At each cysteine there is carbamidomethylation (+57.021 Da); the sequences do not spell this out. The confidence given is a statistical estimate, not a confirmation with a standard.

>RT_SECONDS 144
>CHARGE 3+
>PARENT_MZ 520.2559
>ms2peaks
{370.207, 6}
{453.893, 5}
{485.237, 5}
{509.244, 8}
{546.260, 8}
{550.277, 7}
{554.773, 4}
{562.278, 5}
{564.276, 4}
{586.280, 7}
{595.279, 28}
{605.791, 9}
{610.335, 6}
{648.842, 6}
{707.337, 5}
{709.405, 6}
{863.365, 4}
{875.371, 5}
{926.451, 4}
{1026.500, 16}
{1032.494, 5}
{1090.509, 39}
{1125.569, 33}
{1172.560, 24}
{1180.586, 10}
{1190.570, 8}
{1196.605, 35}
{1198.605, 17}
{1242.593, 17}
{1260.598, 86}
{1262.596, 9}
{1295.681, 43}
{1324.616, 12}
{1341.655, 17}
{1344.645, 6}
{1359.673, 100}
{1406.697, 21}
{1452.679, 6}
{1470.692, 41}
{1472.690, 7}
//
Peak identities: 370.207: b4, 453.893: y13^3+, 562.278: b11-NH3^2+, 586.280: y11-H2O^2+, 595.279: y11^2+, 1026.500: y10-CH4SO, 1090.509: y10, 1125.569: y11-CH4SO, 1172.560: y11-NH3, 1196.605: y12-CH4SO, 1242.593: y12-H2O, 1260.598: y12, 1295.681: y13-CH4SO, 1341.655: y13-H2O, 1359.673: y13, 1470.692: y14-NH3
What it could be:
- AQVAVSSRHM[Oxidation]GANSK (prob. 90%)
Modified residues: oxidation on M10 | Precursor mass error: -14.3 ppm | Bond coverage: 4 of 14 | Precursor neutral mass: 1557.746 Da | Residues the ladder does not order: A1-Q2, S6-K15

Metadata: Peptides were produced with trypsin as the protease. MS/MS acquired on timsTOF Pro.